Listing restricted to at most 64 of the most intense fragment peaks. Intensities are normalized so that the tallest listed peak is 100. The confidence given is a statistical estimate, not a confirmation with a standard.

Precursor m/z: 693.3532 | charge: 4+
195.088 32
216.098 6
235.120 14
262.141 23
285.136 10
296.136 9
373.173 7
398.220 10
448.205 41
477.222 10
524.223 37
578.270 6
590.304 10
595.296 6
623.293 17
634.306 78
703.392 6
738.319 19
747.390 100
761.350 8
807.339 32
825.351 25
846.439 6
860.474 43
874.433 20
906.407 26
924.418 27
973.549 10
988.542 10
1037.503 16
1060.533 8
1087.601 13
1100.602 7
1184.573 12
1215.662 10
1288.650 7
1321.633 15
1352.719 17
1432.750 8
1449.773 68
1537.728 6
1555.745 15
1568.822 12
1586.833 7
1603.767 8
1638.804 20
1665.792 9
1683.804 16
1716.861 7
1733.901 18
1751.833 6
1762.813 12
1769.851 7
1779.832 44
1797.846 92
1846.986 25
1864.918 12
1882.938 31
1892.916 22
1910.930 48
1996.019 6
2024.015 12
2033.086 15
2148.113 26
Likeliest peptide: GHTNNVDSVIFHPHQNLIISVGEDK (99%)
Modifications: none
Molecular formula: C121H188N36O39
Theoretical neutral mass: 2769.3834 Da
Error: +0.1 ppm
Share of listed intensity explained: 90%
Bonds covered: 19 of 24
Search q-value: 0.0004
Protein match: Coatomer subunit alpha (COP1, P53622)
Protein positions: 251-275
Protein's organism: Saccharomyces cerevisiae
Order not shown by the fragments: G1-H2, S20-V21, G22-E23, D24-K25
Interpreted peaks: {"195.088": "b2", "216.098": "internal-TN", "235.120": "internal-HP", "262.141": "y2", "285.136": "internal-FH", "296.136": "b3", "373.173": "y3-H2O", "398.220": "internal-IFH", "448.205": "y4", "477.222": "internal-PHQN", "524.223": "b5", "590.304": "internal-PHQNL", "595.296": "a6", "623.293": "b6", "634.306": "y6", "703.392": "internal-PHQNLI", "738.319": "b7", "747.390": "y7", "807.339": "b8-H2O", "825.351": "b8", "860.474": "y8", "906.407": "b9-H2O", "924.418": "b9", "1037.503": "b10", "1060.533": "b19-NH3++", "1087.601": "y10", "1184.573": "b11", "1215.662": "y11", "1321.633": "b12", "1352.719": "y12", "1432.750": "y13-NH3", "1449.773": "y13", "1537.728": "b14-H2O", "1555.745": "b14", "1568.822": "y14-H2O", "1586.833": "y14", "1665.792": "b15-H2O", "1683.804": "b15", "1716.861": "y15-NH3", "1733.901": "y15", "1769.851": "a16", "1779.832": "b16-H2O", "1797.846": "b16", "1846.986": "y16", "1882.938": "a17", "1892.916": "b17-H2O", "1910.930": "b17", "1996.019": "a18", "2024.015": "b18", "2033.086": "y18", "2148.113": "y19"}

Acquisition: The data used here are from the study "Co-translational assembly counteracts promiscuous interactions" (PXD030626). Sample origin: Saccharomyces cerevisiae. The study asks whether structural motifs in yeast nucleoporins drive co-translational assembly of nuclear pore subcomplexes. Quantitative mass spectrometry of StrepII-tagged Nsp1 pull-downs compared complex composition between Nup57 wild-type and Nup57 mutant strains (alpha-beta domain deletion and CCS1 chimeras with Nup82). Recorded for this sample: material: affinity pull-down eluate. Proteins were proteolysed with trypsin. The mass spectrometer used for acquisition was Orbitrap Fusion Lumos. Charge deconvolution was applied to those fragments whose charge was readable.